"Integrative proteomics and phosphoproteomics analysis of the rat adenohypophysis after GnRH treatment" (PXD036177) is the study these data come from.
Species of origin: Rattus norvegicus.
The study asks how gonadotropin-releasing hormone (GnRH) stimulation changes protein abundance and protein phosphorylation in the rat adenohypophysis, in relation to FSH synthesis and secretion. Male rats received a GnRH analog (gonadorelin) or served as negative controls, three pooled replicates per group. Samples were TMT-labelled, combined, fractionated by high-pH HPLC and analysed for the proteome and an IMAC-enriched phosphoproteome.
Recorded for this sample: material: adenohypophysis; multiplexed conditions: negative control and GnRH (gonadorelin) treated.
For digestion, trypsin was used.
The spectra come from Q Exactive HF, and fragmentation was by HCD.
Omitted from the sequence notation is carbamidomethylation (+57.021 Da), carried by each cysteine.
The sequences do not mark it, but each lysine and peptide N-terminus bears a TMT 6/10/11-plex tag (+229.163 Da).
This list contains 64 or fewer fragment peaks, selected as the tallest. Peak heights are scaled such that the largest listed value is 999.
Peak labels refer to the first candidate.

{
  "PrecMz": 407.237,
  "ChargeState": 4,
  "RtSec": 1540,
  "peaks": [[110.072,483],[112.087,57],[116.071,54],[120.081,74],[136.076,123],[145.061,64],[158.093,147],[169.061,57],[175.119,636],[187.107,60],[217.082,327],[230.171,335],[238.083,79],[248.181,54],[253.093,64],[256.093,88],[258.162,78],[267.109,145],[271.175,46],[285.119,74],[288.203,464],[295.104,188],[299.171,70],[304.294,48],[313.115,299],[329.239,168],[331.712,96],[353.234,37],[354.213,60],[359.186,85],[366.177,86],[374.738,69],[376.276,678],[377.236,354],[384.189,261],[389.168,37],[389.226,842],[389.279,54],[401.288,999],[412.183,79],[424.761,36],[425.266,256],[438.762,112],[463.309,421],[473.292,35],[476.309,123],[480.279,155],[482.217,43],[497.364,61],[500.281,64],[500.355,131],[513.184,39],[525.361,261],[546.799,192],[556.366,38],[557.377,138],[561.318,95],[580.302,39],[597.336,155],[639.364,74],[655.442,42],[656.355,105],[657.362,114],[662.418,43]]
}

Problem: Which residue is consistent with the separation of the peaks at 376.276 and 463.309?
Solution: The distance between the peaks is 87.033, which fits the residue mass of serine (S), 87.032.

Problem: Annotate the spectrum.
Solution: imm(H) at 110.07, whole tag at 230.17, b1 at 329.24, b4 2+ at 331.71, y1 at 376.28, b5 2+ at 389.23, b6 2+ at 438.76, y2 at 463.31, b7-H2O 2+ at 480.28, a3 at 497.36, b3 at 525.36, b8 2+ at 546.80, b4 at 662.42

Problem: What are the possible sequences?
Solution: VPVHDVTDASK, confident

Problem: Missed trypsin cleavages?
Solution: No, none.

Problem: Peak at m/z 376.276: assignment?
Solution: The identity of the m/z 376.276 peak is y1: the last residue (K), charge 1+.